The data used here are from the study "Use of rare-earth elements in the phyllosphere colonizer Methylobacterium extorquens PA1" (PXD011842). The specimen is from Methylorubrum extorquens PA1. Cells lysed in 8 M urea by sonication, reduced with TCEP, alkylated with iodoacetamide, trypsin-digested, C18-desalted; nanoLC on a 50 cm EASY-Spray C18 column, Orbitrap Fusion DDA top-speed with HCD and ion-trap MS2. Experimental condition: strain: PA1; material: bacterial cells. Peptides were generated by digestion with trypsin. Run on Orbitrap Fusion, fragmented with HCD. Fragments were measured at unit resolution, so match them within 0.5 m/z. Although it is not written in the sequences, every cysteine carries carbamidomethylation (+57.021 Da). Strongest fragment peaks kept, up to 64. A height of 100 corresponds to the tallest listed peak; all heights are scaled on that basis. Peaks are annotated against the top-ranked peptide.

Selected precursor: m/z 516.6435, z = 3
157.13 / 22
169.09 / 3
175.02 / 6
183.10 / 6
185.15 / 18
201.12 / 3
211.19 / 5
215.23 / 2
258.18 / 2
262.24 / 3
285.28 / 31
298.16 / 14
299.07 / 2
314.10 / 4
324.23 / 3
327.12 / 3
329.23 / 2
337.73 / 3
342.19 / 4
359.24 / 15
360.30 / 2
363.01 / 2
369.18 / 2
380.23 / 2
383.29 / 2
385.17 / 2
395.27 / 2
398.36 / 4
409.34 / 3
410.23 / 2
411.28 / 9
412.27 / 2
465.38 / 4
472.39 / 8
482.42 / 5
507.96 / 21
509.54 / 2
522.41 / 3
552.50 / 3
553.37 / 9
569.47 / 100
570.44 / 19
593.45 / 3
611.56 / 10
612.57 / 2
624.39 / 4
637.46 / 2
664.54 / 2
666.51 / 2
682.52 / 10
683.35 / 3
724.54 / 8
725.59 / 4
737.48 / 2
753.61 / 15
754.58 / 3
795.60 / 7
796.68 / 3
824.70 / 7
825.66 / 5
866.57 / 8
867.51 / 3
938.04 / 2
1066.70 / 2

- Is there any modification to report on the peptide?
  No, nothing to report.

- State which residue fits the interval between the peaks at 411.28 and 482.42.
  A difference of 71.14 is observed; it matches alanine (A), residue mass 71.04.

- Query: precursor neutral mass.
  First m/z − 1.00728, then × 3: 1546.909 Da.

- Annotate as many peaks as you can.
  y3 359.24, y4 472.39, y5 569.47, y5(2+) 285.28, y7 753.61, y8 824.70, y10 1066.70, b2 185.15, b4 411.28, b5 482.42, b6 611.56, b7 724.54, b7(2+) 363.01, b8 795.60, b8(2+) 398.36, b9 866.57, y5-NH3 552.50, b6-H2O 593.45, a2 or y1-H2O 157.13, y6 or y13(2+) 682.52, y3 iso1 360.30, b4 iso1 412.27, y5 iso1 570.44, b6 iso1 612.57, b7 iso1 725.59, y7 iso1 754.58, b8 iso1 796.68, b9 iso1 867.51

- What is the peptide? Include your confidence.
  ALEPAEIAALPILAR
Confidence in the match: very strong
Alternative assignments: none close

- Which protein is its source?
  Homoserine kinase (thrB, B7KPS0), residues 264 to 278.